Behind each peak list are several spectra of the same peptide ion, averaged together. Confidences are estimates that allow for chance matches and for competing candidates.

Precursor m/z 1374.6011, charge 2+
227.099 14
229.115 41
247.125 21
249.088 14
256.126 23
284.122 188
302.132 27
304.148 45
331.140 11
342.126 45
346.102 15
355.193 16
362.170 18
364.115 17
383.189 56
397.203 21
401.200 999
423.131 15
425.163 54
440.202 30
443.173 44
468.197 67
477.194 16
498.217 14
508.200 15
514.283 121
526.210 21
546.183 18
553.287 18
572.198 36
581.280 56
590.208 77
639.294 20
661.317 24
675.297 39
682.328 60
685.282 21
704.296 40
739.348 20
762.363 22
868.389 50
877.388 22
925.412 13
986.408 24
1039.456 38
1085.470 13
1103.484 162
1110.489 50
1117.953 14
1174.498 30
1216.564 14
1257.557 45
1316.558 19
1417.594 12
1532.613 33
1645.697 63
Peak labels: int(PE) at 227.099; y2-H2O at 229.115; y2 at 247.125; int(TM[Oxidation]) at 249.088; int(PGE) at 284.122; y3 at 304.148; b3 at 331.140; int(PED) at 342.126; int(DTM[Oxidation]-H2O) at 346.102; int(TM[Oxidation]L) at 362.170; int(DTM[Oxidation]) at 364.115; y4-H2O at 383.189; int(LPGE) at 397.203; y4 at 401.200; int(FC[Carbamidomethyl]D) at 423.131; a4 at 440.202; int(PEDT) at 443.173; b4 at 468.197; int(DTM[Oxidation]L) at 477.194; y5 at 514.283; a5 at 553.287; b5 at 581.280; int(PEDTM[Oxidation]) at 590.208; y6 at 661.317; b6 at 682.328; b7 at 739.348; y7 at 762.363; b8 at 868.389; y8 at 877.388; b9 at 925.412; b10 at 1039.456; y10-H2O at 1085.470; y10 at 1103.484; b11 at 1110.489; b20^2 at 1117.953; b21^2 at 1174.498; y11 at 1216.564; b12 at 1257.557; b13 at 1417.594; b14 at 1532.613; b15 at 1645.697
Shortlist:
1. C[Carbamidomethyl]VAHLTGEGNAFC[Carbamidomethyl]DLPEDTM[Oxidation]LPGEV (99%)
PTMs: carbamidomethylation on C1, carbamidomethylation on C13 and oxidation on M20
Chemical formula: C115H178N30O42S3
Calculated mass: 2747.1877 Da
Backbone bonds with an ion: 20 of 24
Protein match: Malate dehydrogenase [NADP], chloroplastic (P15719)
Position in protein: 408-432
Species: Zea mays
Residues whose order the peaks leave open: C1-A3, P16-E17, E24-V25

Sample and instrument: Taxon: Zea mays. The peptide ions were fragmented by CID.